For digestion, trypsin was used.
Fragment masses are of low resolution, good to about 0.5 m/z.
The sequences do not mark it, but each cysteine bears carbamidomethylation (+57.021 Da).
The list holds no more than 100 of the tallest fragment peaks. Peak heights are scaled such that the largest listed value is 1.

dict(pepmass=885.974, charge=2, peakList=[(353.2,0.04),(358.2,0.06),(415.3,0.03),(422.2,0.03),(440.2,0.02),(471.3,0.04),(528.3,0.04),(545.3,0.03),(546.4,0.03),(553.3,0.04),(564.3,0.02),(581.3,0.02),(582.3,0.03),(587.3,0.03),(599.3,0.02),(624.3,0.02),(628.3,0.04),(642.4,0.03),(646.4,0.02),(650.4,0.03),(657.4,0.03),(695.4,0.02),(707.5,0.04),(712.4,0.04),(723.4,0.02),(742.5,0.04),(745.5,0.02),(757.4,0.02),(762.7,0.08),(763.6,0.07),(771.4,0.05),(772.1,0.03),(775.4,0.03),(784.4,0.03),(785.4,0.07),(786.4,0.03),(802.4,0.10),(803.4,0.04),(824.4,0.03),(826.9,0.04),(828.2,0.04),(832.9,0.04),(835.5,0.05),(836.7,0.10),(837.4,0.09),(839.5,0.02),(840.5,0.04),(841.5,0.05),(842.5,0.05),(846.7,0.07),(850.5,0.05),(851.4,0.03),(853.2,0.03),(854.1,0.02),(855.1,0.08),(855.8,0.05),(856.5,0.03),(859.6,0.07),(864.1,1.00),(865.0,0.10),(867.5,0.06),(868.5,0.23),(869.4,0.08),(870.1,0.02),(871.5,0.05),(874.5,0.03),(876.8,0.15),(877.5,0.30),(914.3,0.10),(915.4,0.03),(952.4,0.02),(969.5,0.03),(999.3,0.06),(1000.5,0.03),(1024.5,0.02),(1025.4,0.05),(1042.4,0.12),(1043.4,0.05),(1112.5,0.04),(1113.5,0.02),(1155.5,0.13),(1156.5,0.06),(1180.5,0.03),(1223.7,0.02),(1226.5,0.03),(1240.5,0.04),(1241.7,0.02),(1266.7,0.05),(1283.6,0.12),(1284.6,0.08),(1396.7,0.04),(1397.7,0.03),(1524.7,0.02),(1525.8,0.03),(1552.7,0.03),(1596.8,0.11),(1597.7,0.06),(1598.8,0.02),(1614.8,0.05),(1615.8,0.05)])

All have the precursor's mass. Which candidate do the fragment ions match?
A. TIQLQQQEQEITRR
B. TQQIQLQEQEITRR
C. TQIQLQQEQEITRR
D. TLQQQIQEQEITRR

Answer: B
Count of matched b and y ions: 8 for A, 15 for B, 11 for C and 12 for D.

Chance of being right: 0.99
Fragment annotation: b3 (358.2), y3-NH3 (415.3), b4 (471.3), y4-NH3 (528.3), y4 (545.3), b5-H2O (581.3), b5-NH3 (582.3), b5 (599.3), y5-NH3 (657.4), b6-NH3 (695.4), b6 (712.4), y12-H2O(2+) (762.7), y6-H2O (784.4), y6-NH3 (785.4), y6-NH3 iso1 (786.4), y6 (802.4), y6 iso1 (803.4), b7 (840.5), precursor-H2O(2+) (876.8), y7-NH3 (914.3), y7-NH3 iso1 (915.4), b8-NH3 (952.4), b8 (969.5), y8-NH3 (1042.4), y8-NH3 iso1 (1043.4), y9-NH3 (1155.5), y9-NH3 iso1 (1156.5), b10 (1226.5), y10-NH3 (1283.6), y10-NH3 iso1 (1284.6), y11-NH3 (1396.7), y11-NH3 iso1 (1397.7), b13 (1596.8), b13 iso1 (1597.7)